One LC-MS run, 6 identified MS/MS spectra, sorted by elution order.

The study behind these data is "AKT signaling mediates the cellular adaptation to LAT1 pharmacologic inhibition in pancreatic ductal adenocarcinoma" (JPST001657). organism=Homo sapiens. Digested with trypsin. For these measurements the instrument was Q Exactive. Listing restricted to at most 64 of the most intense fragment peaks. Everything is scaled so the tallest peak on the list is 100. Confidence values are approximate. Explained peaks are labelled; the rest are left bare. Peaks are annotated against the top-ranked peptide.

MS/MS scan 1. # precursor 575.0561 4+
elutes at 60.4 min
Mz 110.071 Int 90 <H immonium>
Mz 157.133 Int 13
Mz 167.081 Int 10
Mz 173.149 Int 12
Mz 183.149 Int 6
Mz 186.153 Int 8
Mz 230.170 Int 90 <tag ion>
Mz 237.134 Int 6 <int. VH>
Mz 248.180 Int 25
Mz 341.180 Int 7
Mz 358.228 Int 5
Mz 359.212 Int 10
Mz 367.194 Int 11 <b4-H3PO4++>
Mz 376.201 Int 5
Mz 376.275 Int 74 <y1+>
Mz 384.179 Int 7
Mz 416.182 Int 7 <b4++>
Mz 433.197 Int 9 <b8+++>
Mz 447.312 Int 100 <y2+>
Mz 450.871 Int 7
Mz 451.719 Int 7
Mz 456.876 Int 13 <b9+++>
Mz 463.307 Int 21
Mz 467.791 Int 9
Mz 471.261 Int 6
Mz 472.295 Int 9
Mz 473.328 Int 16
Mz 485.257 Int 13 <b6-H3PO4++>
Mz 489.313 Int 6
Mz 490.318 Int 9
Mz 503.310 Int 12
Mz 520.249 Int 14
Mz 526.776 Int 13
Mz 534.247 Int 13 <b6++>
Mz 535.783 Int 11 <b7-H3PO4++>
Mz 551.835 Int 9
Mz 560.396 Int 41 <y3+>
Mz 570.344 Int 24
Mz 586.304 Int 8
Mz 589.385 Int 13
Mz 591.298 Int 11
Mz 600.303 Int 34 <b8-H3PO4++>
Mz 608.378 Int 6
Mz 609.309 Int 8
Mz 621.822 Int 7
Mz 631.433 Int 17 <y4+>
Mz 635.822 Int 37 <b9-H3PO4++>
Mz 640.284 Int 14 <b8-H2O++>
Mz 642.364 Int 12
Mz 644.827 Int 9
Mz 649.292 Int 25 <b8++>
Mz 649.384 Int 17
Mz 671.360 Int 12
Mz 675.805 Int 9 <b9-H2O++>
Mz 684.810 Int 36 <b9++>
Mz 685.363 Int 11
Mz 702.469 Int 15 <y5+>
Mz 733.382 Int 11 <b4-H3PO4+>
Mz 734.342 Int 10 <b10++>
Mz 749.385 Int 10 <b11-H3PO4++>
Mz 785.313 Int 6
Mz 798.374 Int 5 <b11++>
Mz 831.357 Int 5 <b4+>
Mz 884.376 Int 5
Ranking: {"(tmt)-YRS(ph)DVHTEAVQAALAK(tmt)": "confident"}
Modifications: a TMT 6/10/11-plex tag on the N-terminus, phosphorylation on S3 and a TMT 6/10/11-plex tag on K16; Calculated monoisotopic mass: 2296.1982 Da; Bonds covered: 10 of 15

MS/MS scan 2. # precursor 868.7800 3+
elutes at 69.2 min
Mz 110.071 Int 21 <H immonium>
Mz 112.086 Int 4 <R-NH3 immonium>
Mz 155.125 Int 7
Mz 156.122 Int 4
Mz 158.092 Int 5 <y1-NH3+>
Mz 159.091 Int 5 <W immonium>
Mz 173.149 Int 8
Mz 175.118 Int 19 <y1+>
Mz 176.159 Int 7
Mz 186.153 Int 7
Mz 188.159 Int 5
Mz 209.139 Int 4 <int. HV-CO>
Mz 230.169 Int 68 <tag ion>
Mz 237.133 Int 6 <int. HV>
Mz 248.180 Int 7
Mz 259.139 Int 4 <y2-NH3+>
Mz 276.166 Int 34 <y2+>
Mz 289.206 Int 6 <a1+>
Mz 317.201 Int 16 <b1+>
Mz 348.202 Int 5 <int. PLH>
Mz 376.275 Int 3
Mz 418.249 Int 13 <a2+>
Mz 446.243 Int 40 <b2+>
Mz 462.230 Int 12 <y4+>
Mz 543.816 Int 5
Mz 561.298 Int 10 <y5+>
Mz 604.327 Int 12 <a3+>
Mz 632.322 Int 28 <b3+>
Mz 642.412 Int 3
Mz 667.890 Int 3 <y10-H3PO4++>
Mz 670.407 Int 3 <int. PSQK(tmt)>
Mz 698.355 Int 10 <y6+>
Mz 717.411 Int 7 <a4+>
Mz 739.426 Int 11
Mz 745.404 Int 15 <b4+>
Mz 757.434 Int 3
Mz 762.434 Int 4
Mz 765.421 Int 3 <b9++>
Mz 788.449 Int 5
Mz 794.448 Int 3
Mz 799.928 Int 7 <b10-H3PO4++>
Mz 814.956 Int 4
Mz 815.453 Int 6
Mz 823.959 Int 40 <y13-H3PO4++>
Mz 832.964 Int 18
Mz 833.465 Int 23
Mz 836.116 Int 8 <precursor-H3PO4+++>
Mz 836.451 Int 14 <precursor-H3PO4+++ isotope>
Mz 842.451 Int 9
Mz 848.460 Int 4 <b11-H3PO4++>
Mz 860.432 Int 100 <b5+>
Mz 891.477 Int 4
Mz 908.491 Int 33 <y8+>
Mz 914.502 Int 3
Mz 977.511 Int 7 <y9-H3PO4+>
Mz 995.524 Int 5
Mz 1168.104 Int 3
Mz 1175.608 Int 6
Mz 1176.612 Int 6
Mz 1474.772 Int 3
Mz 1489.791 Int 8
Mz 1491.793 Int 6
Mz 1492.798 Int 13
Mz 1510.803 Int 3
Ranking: {"(tmt)-SEWLDPSQK(tmt)S(ph)PLHVGETR": "probable"}
Modifications: a TMT 6/10/11-plex tag on the N-terminus, a TMT 6/10/11-plex tag on K9 and phosphorylation on S10; Calculated monoisotopic mass: 2603.3151 Da; Bonds covered: 12 of 17

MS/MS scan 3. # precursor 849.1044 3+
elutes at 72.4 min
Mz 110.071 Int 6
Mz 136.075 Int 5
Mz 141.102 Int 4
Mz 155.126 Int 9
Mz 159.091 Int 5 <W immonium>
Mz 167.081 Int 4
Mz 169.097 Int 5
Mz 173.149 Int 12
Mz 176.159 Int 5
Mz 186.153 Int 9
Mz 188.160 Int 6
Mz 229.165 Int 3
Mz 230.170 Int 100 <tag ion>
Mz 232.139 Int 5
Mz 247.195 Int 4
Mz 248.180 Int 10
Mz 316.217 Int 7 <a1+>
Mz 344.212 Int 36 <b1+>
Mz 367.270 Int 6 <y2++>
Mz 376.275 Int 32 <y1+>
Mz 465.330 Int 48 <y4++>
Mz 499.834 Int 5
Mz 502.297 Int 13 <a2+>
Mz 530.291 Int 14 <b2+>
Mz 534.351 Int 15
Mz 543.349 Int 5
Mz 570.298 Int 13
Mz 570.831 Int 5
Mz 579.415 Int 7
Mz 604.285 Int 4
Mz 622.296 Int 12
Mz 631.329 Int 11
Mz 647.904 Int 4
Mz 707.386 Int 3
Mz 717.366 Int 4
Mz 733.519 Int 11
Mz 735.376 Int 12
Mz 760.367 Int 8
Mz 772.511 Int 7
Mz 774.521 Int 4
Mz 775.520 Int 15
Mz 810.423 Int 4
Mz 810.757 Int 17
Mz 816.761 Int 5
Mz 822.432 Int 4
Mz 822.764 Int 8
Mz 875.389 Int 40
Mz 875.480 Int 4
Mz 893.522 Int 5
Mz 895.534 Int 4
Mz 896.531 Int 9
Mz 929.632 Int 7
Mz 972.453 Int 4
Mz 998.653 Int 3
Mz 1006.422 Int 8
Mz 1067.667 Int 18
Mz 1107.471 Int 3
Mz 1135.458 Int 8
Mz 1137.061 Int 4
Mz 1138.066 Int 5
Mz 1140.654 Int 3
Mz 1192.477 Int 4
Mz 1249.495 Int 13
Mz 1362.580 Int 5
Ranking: {"(tmt)-NWTEDMEGGISS(ph)PVK(tmt)K(tmt)": "probable", "(tmt)-NWTEDMEGGIS(ph)SPVK(tmt)K(tmt)": "unlikely"}
Localization is not certain.
Modifications: a TMT 6/10/11-plex tag on the N-terminus, phosphorylation on S12, a TMT 6/10/11-plex tag on K15 and a TMT 6/10/11-plex tag on K16; Calculated monoisotopic mass: 2544.2904 Da; Bonds covered: 5 of 15

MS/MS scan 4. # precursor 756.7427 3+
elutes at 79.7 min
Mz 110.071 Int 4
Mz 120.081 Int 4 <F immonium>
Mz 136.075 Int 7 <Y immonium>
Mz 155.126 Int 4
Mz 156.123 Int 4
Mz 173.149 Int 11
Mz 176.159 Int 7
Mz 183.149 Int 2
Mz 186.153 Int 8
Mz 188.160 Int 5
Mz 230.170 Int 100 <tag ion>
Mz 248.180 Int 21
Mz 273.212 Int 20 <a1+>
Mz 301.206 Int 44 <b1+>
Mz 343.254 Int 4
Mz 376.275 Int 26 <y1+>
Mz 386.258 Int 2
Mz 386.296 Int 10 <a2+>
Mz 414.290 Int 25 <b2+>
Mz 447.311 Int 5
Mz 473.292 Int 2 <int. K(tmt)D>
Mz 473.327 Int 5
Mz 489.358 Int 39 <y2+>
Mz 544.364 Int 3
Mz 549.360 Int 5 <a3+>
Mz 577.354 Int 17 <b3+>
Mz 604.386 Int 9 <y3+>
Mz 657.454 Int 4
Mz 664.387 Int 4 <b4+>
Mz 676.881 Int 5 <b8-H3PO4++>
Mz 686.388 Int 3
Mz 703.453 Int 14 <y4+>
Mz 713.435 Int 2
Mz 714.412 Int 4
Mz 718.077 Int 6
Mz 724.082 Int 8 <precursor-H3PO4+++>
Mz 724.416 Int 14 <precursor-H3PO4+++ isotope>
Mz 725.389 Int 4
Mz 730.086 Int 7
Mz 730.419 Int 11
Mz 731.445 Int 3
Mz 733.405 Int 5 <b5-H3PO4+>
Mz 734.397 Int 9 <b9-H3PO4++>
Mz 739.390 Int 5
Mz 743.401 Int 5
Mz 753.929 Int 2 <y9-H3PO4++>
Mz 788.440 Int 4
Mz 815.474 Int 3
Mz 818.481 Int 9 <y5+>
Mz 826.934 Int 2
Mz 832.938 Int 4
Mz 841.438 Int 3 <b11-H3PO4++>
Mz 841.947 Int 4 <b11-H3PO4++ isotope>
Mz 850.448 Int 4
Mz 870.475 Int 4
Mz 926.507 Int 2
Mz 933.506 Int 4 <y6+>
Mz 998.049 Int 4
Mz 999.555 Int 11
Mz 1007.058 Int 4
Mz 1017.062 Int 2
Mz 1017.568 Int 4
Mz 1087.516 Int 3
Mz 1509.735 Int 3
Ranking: {"(tmt)-AIYSS(ph)FK(tmt)DDVDLK(tmt)": "confident"}
Modifications: a TMT 6/10/11-plex tag on the N-terminus, phosphorylation on S5, a TMT 6/10/11-plex tag on K7 and a TMT 6/10/11-plex tag on K13; Calculated monoisotopic mass: 2267.2059 Da; Bonds covered: 10 of 12

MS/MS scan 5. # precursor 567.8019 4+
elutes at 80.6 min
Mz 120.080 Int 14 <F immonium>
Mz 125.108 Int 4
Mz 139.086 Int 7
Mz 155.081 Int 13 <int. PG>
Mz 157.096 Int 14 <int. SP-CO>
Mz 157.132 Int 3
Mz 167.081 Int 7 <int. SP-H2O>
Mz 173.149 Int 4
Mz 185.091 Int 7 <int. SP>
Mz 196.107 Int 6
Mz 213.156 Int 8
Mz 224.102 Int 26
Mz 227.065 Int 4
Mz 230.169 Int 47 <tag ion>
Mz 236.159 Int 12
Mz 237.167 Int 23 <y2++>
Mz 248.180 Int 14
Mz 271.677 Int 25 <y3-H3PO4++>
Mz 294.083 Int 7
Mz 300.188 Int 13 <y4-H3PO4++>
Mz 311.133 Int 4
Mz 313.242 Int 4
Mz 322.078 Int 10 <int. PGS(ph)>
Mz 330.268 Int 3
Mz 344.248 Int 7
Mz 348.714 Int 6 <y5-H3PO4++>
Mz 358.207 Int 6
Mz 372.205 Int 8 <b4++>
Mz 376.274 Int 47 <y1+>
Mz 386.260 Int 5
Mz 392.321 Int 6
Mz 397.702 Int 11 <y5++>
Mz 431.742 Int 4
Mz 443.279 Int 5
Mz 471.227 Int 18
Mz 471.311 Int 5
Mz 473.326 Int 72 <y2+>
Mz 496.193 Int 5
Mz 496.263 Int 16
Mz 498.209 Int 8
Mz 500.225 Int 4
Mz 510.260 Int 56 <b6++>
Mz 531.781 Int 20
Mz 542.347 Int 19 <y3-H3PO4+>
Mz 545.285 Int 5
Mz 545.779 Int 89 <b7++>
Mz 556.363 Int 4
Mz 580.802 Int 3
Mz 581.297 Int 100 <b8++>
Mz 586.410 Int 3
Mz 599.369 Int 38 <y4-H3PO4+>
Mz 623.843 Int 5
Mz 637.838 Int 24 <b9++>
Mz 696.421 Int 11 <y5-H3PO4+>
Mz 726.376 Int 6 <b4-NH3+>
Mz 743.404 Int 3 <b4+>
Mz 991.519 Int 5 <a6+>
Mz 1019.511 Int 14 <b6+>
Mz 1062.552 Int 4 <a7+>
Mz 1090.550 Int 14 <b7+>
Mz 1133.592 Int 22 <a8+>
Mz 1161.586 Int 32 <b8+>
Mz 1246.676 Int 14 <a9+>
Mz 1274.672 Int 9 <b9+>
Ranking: {"(tmt)-RPMEFEAALLSPGS(ph)PK(tmt)": "confident"}
Modifications: a TMT 6/10/11-plex tag on the N-terminus, phosphorylation on S14 and a TMT 6/10/11-plex tag on K16; Calculated monoisotopic mass: 2267.1791 Da; Bonds covered: 8 of 15

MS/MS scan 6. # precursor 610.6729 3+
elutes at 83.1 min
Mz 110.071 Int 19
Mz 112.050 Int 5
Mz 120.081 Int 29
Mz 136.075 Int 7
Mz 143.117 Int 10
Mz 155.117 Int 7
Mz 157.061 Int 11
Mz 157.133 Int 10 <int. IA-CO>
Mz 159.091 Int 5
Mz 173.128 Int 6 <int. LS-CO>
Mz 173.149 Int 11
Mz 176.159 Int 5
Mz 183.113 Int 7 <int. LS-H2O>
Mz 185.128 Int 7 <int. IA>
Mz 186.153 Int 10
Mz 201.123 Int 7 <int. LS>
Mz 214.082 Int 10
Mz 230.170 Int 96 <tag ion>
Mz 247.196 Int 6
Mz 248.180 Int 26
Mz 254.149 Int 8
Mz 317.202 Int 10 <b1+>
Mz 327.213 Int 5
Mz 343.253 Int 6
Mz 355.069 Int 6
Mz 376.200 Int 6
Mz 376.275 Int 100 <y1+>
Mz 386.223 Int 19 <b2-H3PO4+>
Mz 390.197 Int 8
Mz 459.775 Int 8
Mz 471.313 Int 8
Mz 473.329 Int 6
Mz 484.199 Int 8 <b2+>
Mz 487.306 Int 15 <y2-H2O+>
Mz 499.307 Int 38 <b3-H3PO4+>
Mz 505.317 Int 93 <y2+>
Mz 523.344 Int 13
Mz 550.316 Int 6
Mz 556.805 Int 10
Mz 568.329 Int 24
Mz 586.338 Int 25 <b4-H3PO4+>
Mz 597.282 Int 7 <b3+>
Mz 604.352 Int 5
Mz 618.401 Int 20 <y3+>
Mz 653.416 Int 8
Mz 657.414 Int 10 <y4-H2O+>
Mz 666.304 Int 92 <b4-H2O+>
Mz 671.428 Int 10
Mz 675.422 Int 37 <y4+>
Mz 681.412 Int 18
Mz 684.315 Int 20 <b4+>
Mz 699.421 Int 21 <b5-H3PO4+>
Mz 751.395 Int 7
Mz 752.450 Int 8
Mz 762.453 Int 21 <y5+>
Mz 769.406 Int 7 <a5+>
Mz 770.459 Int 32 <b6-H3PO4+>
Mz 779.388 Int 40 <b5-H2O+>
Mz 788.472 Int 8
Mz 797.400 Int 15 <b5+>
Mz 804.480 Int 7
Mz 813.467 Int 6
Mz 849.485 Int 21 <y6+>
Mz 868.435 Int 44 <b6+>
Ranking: {"(tmt)-SS(ph)LSIALSSGLEK(tmt)": "confident"}
Modifications: a TMT 6/10/11-plex tag on the N-terminus, phosphorylation on S2 and a TMT 6/10/11-plex tag on K13; Calculated monoisotopic mass: 1828.9953 Da; Bonds covered: 12 of 12